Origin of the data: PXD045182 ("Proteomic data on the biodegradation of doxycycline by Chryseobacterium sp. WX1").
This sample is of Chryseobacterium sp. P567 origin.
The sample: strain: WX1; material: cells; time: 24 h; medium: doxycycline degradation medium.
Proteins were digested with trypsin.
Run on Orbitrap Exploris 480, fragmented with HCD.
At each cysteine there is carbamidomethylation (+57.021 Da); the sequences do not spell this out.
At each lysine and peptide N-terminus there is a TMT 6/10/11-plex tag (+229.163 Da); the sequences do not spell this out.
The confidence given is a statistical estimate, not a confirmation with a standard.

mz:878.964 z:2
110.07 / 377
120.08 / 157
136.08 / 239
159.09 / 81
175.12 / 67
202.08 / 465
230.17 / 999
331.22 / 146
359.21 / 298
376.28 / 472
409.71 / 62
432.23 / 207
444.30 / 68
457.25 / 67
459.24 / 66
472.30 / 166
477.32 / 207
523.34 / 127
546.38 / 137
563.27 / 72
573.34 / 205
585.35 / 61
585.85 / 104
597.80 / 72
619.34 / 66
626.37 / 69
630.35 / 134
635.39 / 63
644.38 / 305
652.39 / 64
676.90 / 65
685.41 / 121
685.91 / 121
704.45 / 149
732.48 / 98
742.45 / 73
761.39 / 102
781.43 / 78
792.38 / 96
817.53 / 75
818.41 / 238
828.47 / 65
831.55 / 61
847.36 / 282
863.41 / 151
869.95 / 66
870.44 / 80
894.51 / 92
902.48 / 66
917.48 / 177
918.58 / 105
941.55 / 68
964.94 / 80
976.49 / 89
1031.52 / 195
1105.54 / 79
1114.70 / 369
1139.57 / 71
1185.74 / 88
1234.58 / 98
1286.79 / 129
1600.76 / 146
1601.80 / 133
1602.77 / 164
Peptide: SDMTQAIEEFK - firm
Formula: C71[13C]8H127N15[15N]2O25S
Intensity explained: 30%
Backbone bonds with an ion: 8 of 10
From protein: Alpha/beta hydrolase (EU348_07120, A0A411DL30)
Measured neutral mass: 1755.913 Da
Cleavage: one end was not made by the enzyme
Labelled peaks:
ion	m/z
y1+	376.28
y2+	523.34
y3+	652.39
y4+	781.43
y5+	894.51
b2+	432.23
b3+	563.27
b5+	792.38
b6+	863.41
b7+	976.49
b8+	1105.54
b9+	1234.58
prec-H2O++	869.95
prec-NH3++	870.44
immonium F	120.08
intact tag	230.17